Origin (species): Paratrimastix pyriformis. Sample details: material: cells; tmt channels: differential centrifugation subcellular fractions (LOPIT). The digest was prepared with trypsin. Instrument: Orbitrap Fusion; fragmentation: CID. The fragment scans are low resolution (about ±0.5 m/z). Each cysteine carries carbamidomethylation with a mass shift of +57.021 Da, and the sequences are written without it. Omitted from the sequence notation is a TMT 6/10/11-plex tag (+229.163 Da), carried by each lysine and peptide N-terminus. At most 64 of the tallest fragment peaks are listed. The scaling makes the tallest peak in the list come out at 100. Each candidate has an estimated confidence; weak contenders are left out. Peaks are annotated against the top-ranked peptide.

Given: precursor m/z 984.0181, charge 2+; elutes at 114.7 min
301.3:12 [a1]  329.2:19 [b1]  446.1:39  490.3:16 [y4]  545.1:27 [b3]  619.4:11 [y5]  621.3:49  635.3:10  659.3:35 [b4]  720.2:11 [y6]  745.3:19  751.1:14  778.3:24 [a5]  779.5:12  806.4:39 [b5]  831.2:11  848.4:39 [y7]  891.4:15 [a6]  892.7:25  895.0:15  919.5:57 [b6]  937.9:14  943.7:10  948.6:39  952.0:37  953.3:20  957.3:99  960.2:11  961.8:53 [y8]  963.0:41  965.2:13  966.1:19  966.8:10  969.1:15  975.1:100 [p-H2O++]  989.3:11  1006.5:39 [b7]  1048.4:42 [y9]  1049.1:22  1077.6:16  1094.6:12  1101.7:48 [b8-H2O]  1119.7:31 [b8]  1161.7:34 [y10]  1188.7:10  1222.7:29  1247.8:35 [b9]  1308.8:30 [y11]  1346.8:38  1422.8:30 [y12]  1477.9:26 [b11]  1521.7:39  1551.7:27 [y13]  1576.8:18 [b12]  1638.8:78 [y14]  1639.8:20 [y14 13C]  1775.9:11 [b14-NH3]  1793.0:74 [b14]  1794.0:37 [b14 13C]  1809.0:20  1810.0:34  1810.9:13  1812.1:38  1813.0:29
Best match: VSENFLSIQTEVTDR
Estimated probability: 0.99
Mods: only the fixed ones | Chemical formula: C82[13C]4H140N21[15N]O30 | Theoretical neutral mass: 1966.0210 Da | Cleavages seen: 13 of 14 | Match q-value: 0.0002 | From protein: G2/mitotic-specific cyclin-B (PAPYR_4043, A0ABQ8UNB7) | Species: Paratrimastix pyriformis